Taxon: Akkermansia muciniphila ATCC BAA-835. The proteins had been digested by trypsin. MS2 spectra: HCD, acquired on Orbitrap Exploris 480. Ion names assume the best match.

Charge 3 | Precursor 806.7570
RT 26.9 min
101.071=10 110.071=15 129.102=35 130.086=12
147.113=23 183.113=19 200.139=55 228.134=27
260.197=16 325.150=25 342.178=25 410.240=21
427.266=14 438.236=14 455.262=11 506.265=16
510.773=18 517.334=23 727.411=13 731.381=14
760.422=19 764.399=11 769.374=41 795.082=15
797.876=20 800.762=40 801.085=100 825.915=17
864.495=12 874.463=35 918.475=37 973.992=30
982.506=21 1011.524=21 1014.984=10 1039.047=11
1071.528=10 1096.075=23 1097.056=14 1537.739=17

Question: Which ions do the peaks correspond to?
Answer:
101.071  a1
110.071  imm H
129.102  y1-H2O
130.086  y1-NH3
147.113  y1
200.139  a2
228.134  b2
260.197  y2
325.150  b3-NH3
342.178  b3
427.266  a4
438.236  b4-NH3
455.262  b4
506.265  y10^2
517.334  y5
760.422  y8
769.374  y14^2
801.085  precursor-NH3^3
825.915  y15^2
864.495  b8-NH3
874.463  y9
918.475  y17^2
973.992  y18-NH3^2
982.506  y18^2
1011.524  y10
1014.984  b19-NH3^2
1039.047  y19^2
1071.528  b20-NH3^2
1096.075  y20^2
1537.739  y14

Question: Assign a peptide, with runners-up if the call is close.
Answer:
1) QVNIQGKLPENWHNGADGSLLK [near certain, 99%]

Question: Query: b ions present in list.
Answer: b2, b3 and b4.

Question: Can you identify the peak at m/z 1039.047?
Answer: The signal at m/z 1039.047 corresponds to y19^2, namely the last 19 residues (IQGKLPENWHNGADGSLLK), charge 2+.